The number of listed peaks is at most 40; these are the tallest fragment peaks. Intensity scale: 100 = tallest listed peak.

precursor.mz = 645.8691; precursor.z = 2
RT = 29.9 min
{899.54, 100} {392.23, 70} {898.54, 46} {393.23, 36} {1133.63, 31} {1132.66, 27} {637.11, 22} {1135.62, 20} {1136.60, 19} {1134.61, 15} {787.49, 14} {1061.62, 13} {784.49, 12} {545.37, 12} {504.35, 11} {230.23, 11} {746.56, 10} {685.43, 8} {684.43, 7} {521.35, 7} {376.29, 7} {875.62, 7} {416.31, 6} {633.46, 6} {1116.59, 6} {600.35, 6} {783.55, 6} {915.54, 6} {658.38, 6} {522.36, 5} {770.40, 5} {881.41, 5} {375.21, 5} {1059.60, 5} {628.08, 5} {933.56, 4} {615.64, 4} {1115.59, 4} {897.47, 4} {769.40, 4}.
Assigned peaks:
376.29 → y1
504.35 → y2
633.46 → y3
746.56 → y4
875.62 → y5
416.31 → b2
545.37 → b3
658.38 → b4
787.49 → b5
915.54 → b6
769.40 → b5-H2O
897.47 → b6-H2O
898.54 → b6-NH3
637.11 → precursor-H2O++
Suggested sequence: [TMT6plex]-GEELEQK[TMT6plex]
Conf.: confident, 99%
Modifications: a TMT 6/10/11-plex tag on the N-terminus and a TMT 6/10/11-plex tag on K7
Calculated monoisotopic mass: 1289.7233 Da
Cleavages seen: 5 of 6
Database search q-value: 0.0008
Protein match: TP53-binding protein 1 (TP53BP1, Q12888)
Position in protein: 136-142
Observed mass: 1289.724 Da

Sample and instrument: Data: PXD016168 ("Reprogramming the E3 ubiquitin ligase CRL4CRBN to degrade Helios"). This one is from Homo sapiens. Conditions of this sample: run type: fraction series; strain: Jurkat; material: cells; health: T-cell acute lymphoblastic leukemia cell line; time: 4 hours; tmt channels: vehicle (DMSO) x3, ALV1 1 µM, ALV2 1 µM; fraction: 23. Digestion enzyme: trypsin. The peptide ions were fragmented by CID; the mass spectrometer was Orbitrap Fusion Lumos. MS2 resolution: low (0.5 m/z tolerance).